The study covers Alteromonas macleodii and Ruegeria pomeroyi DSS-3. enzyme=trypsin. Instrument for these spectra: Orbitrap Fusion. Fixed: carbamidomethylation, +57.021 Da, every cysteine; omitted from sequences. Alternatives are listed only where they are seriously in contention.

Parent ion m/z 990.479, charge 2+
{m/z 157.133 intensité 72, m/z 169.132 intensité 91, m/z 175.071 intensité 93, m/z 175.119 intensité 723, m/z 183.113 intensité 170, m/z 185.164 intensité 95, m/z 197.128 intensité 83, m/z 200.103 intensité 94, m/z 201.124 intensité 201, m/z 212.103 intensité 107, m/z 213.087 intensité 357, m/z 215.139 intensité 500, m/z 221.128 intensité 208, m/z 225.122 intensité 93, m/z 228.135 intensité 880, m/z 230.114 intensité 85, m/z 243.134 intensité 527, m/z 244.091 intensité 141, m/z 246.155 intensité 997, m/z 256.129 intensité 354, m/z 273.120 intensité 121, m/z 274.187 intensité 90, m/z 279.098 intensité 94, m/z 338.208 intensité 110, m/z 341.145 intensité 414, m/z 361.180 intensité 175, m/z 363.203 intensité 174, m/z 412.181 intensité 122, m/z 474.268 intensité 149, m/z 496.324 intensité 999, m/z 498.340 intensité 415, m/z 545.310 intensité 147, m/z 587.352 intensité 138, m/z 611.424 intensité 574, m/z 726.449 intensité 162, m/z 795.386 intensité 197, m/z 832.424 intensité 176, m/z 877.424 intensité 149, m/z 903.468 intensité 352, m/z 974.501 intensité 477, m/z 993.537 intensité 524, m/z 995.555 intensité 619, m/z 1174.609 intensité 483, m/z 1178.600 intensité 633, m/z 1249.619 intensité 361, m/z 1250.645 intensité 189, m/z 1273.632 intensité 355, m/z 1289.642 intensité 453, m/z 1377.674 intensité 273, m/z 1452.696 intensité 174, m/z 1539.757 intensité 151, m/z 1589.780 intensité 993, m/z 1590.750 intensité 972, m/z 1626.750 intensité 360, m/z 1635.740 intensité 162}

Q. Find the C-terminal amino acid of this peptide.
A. Arginine (R)

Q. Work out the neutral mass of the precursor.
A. The value is 1978.943 Da, the product of (m/z − 1.00728) and 2.

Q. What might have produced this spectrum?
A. AGVYPDQAGFAATWALDAR, 0.99

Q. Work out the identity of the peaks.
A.
* 175.119 = y1
* 246.155 = y2
* 361.180 = y3
* 474.268 = y4
* 545.310 = y5
* 832.424 = y7
* 903.468 = y8
* 974.501 = y9
* 1178.600 = y11
* 1249.619 = y12
* 1377.674 = y13
* 1589.780 = y15
* 795.386 = y15(2+)
* 228.135 = b3
* 341.145 = internal PDQ
* 412.181 = internal PDQA

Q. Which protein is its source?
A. Glycerol kinase (glpK, Q5LWR1, Ruegeria pomeroyi), residues 447 to 465.